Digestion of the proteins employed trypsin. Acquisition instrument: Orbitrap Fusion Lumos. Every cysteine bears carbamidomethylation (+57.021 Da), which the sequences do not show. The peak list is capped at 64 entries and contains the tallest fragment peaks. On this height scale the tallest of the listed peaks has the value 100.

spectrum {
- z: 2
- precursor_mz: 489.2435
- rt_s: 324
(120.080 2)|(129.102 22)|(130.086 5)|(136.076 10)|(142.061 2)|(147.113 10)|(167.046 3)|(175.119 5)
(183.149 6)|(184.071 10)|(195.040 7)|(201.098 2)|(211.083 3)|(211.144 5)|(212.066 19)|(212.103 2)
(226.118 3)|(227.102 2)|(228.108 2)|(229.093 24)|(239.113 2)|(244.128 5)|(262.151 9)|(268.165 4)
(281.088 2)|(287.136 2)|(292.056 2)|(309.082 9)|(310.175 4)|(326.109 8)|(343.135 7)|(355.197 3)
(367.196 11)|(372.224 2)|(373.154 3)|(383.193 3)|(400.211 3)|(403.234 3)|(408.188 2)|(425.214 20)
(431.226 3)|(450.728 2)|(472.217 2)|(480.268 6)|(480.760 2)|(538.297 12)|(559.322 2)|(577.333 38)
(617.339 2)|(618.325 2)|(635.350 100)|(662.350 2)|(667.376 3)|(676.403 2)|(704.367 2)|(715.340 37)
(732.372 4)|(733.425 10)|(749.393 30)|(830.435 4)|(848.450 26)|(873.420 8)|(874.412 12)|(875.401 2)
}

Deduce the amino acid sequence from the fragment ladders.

The precursor at m/z 489.2435, charge 2+, has a neutral mass of 976.472 Da.

y ions, from the C-terminus, starting at water plus a proton (19.018):
y1 175.119: +156.101 = R
y2 262.151: +87.032 = S
y3 425.214: +163.063 = Y
y4 538.297: +113.083 = L/I
y5 635.350: +97.053 = P
y6 749.393: +114.043 = N
From the end of the y ladder to the whole peptide (MH+): 228.09 = a gap, perhaps M + P, or N + N

Series: b; read from: N-terminus; start: a proton (1.007):
b2 229.093: +228.086 = a gap, perhaps M + P, or N + N
b3 343.135: +114.042 = N

Together the steps give [228.086 Da]NPLYSR, with each open stretch written as its mass. Any L could be I.

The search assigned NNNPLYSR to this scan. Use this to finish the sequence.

228.086: NN, 228.086 by calculation
The whole peptide comes to 976.473 Da, against 976.472 measured.

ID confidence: very high, 99%
Fragment annotation:
136.08 → immonium Y
175.12 → y1
183.15 → internal PL-CO
201.10 → a2
211.08 → b2-H2O
211.14 → internal PL
212.07 → b2-NH3
212.10 → internal NP
229.09 → b2
262.15 → y2
326.11 → b3-NH3
343.14 → b3
408.19 → y3-NH3
425.21 → y3
538.30 → y4
617.34 → y5-H2O
618.33 → y5-NH3
635.35 → y5
732.37 → y6-NH3
749.39 → y6